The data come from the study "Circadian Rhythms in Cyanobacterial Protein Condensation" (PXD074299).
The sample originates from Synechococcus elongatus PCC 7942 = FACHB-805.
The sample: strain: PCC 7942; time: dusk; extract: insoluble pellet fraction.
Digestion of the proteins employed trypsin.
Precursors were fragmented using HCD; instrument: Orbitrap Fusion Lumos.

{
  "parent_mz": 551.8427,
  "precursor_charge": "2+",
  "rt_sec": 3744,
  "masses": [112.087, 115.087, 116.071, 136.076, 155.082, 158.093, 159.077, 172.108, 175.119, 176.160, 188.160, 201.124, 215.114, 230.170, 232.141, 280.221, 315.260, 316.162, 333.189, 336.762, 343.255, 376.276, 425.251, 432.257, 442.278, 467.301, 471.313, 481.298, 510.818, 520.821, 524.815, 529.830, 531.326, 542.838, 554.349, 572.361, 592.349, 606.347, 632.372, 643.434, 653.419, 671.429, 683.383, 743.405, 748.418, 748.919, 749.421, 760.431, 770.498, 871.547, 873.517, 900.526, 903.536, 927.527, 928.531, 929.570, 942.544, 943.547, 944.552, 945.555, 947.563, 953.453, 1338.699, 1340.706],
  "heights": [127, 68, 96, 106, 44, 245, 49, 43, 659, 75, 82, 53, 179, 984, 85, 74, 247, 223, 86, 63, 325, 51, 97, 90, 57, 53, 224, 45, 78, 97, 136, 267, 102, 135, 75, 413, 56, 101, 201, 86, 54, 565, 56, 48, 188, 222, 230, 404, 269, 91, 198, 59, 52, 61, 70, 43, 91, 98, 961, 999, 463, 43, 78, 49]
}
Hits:
  [TMT6plex]-LQTVVTGR 0.99
Modified residues: a TMT 6/10/11-plex tag on the N-terminus | Precursor mass error: -0.0 ppm | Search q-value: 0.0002
Assignments: 112.087: imm R-NH3, 158.093: y1-NH3, 159.077: int(TG), 175.119: y1, 201.124: int(TV), 215.114: y2-NH3, 230.170: intact tag, 232.141: y2, 315.260: a1, 316.162: y3-NH3, 333.189: y3, 343.255: b1, 432.257: y4, 471.313: b2, 531.326: y5, 542.838: prec-H2O^2+, 554.349: b3-H2O, 572.361: b3, 632.372: y6, 643.434: a4, 653.419: b4-H2O, 671.429: b4, 743.405: y7-NH3, 760.431: y7, 770.498: b5, 871.547: b6